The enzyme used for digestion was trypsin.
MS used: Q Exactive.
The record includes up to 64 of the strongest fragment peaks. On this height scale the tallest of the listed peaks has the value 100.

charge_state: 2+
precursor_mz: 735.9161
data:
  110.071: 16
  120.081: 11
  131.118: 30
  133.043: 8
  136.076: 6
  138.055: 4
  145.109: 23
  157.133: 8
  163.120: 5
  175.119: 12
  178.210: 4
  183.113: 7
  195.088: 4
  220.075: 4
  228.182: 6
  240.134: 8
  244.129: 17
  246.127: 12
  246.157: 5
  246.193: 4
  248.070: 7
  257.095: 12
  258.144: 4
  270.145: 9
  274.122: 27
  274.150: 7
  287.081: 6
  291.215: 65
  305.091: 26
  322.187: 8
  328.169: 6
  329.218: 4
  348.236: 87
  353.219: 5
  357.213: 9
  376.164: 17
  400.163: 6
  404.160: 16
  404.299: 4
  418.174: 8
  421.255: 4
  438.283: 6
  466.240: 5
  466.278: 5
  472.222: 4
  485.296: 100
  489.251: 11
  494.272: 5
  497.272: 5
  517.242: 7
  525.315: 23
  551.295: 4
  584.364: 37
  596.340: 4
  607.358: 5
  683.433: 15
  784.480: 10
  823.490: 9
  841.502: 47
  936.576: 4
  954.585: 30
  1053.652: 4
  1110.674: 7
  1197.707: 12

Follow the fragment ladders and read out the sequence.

A neutral mass of 1469.818 Da follows from the precursor at m/z 735.9161 with charge 2+.

y series, C-terminal residue first, counted from water plus a proton (19.018):
y1 291.215: +272.197 = K(+144.10)
y2 348.236: +57.021 = G
y3 485.296: +137.060 = H
y4 584.364: +99.068 = V
y5 683.433: +99.069 = V
y6 784.480: +101.047 = T
y7 841.502: +57.022 = G
y8 954.585: +113.083 = L/I
y9 1053.652: +99.067 = V
y10 1110.674: +57.022 = G
y11 1197.707: +87.033 = S
Beyond the last y ion, up to the whole peptide (MH+): 273.12 = a mass that would fit C(+57.02) + L/I, or S + W

b series, N-terminal end first, starting from the mass of a proton (1.007):
b2 274.122: +273.115 = a mass that would fit C(+57.02) + L/I, or S + W
b4 418.174: +144.052 = a mass that would fit G + S
b5 517.242: +99.068 = V

These singly charged ions give only part of the sequence: [gap 273.115]SGVLGTVVHGK(itraq4). L stands for leucine or isoleucine, which have the same mass.

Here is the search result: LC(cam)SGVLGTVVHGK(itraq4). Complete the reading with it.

LC(cam) accounts for the 273.115 gap (calc. 273.115).
Peptide mass: 1469.815 Da (calculated).

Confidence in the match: 99%
Assigned peaks: 291.215 -> y(1), 348.236 -> y(2), 485.296 -> y(3), 584.364 -> y(4), 683.433 -> y(5), 784.480 -> y(6), 841.502 -> y(7), 421.255 -> y(7) 2+, 954.585 -> y(8), 1053.652 -> y(9), 1110.674 -> y(10), 1197.707 -> y(11), 274.122 -> b(2), 418.174 -> b(4), 517.242 -> b(5), 823.490 -> y(7)-H2O, 936.576 -> y(8)-H2O, 400.163 -> b(4)-H2O, 246.127 -> a(2), 489.251 -> a(5), 195.088 -> internal HG, 220.075 -> internal C(cam)S-CO, 240.134 -> internal GTV-H2O, 244.129 -> internal SGV, 248.070 -> internal C(cam)S, 258.144 -> internal GTV, 287.081 -> internal C(cam)SG-H2O, 305.091 -> internal C(cam)SG, 357.213 -> internal SGVL, 404.160 -> internal C(cam)SGV, 110.071 -> Imm-H, 133.043 -> Imm-C(cam), 145.109 -> tag ion